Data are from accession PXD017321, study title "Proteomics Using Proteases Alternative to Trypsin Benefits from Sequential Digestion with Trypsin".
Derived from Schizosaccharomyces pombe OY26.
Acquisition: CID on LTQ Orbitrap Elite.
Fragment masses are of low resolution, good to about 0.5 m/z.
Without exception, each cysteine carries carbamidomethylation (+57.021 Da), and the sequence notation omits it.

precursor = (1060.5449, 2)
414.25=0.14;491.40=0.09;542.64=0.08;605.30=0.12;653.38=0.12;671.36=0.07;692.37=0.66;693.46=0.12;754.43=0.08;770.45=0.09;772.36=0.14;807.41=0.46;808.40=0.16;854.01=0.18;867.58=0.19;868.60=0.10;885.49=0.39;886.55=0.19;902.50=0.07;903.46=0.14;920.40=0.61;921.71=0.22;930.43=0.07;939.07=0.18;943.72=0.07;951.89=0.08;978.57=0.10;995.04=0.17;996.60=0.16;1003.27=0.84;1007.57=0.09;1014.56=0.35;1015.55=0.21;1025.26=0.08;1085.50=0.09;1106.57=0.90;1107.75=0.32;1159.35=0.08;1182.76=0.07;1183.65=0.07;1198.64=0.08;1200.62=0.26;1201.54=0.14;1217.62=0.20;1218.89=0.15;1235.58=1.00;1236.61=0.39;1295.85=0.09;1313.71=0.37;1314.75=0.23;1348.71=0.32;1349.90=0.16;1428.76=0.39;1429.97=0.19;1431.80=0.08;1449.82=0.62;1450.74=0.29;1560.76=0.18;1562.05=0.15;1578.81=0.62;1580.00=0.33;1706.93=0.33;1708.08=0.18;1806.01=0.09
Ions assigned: 491.40 y5; 605.30 y6; 692.37 y7; 807.41 y8; 920.40 y9; 1106.57 y10; 1235.58 y11; 1348.71 y12; 1449.82 y13; 1578.81 y14; 1706.93 y15; 854.01 y15^2+; 1806.01 y16; 939.07 y17^2+; 1003.27 y18^2+; 414.25 b4; 671.36 b6; 772.36 b7; 885.49 b8; 1014.56 b9; 1200.62 b10; 1313.71 b11; 1428.76 b12; 951.89 b17^2+; 902.50 y9-H2O; 1217.62 y11-H2O; 1431.80 y13-H2O; 1560.76 y14-H2O; 653.38 b6-H2O; 754.43 b7-H2O; 867.58 b8-H2O; 996.60 b9-H2O; 1182.76 b10-H2O; 903.46 y9-NH3 or y16^2+; 693.46 y7 isotope; 808.40 y8 isotope; 868.60 b8-H2O isotope; 886.55 b8 isotope; 1015.55 b9 isotope; 1107.75 y10 isotope; 1201.54 b10 isotope; 1236.61 y11 isotope; 1314.75 b11 isotope; 1349.90 y12 isotope; 1450.74 y13 isotope; 1580.00 y14 isotope; 1708.08 y15 isotope
Best match: DKAVKETIEWLDSNTTAAK
Confidence: high, 99%
Chemical formula: C92H150N24O33
Error: -2.1 ppm
Bonds covered: 15 of 18
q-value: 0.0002
Protein: Probable heat shock protein ssa2 (ssa2, O59855)
Species: Schizosaccharomyces pombe
Residues whose order the peaks leave open: T15-A17, A18-K19